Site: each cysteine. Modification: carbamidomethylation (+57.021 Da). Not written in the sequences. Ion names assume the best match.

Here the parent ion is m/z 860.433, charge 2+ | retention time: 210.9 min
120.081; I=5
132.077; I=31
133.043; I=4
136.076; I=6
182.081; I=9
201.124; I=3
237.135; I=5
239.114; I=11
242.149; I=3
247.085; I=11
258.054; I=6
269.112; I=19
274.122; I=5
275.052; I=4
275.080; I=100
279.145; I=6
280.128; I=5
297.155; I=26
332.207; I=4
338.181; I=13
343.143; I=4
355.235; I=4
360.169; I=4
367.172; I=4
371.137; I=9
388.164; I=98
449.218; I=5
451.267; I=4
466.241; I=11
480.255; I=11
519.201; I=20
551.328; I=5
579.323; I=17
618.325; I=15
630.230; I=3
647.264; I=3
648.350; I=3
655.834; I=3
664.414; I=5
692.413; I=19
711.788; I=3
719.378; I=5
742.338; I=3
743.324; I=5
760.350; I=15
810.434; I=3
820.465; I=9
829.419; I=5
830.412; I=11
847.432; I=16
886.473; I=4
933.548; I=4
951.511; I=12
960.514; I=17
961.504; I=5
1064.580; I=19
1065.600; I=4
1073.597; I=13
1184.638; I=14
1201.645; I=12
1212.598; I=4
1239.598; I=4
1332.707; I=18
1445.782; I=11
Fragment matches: 133.04 = immonium C(cam) | 136.08 = immonium Y | 182.08 = y1 | 201.12 = internal LS | 237.14 = internal HV | 239.11 = internal TH | 242.15 = internal QL | 247.09 = a2 | 258.05 = b2-NH3 | 269.11 = y2 | 274.12 = internal CL | 275.08 = b2 | 338.18 = internal THV | 355.24 = internal QLI | 360.17 = a3 | 367.17 = internal QTH | 371.14 = b3-NH3 | 388.16 = b3 | 451.27 = internal THVL | 466.24 = internal QTHV | 480.26 = internal IQTH | 519.20 = b4 | 618.33 = y5 | 647.26 = b5 | 719.38 = y6 | 742.34 = b6-H2O | 743.32 = b6-NH3 | 760.35 = b6 | 829.42 = y7-H2O | 830.41 = y7-NH3 | 847.43 = y7 | 960.51 = y8 | 1073.60 = y9 | 1184.64 = y10-NH3 | 1239.60 = b10 | 1332.71 = y11 | 1445.78 = y12
Possible peptides:
  NCLMQLIQTHVLSY - 0.99
Mods: only the fixed ones
Molecular formula: C75H122N20O22S2
Organism: Homo sapiens
Order taken from the database: N1-C2, V11-L12

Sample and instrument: The analysed material came from Homo sapiens. Method used for fragmentation: HCD.